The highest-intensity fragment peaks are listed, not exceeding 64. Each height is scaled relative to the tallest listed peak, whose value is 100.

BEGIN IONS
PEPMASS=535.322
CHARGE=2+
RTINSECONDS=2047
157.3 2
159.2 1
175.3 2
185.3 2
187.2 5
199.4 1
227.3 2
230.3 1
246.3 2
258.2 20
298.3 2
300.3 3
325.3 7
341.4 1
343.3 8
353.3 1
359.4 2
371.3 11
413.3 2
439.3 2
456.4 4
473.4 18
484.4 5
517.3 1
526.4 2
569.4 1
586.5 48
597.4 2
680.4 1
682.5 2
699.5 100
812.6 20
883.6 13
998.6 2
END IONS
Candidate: ADAILINIAR [0.99]
Mods: none
Formula: C47H84N14O14
Calculated mass: 1068.6291 Da
Share of listed intensity explained: 86%
Bonds covered: 7 of 9
Explained peaks: 359.4 is y3; 473.4 is y4; 586.5 is y5; 699.5 is y6; 812.6 is y7; 883.6 is y8; 998.6 is y9; 187.2 is b2; 258.2 is b3; 371.3 is b4; 484.4 is b5; 157.3 is y1-H2O; 230.3 is a3; 343.3 is a4

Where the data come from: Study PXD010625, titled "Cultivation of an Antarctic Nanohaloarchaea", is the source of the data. Sample details: run type: fraction series; organism: Candidatus Nanohaloarchaeum antarcticus with Halorubrum lacusprofundi (enrichment co-culture); material: cells (whole cell protein extract); extract: SDS-PAGE gel slice, in-gel trypsin digest; fraction: gel slice below 52 kDa. The protease here was trypsin. Instrument = Orbitrap Fusion Lumos. Fragment m/z values are accurate only to about 0.5.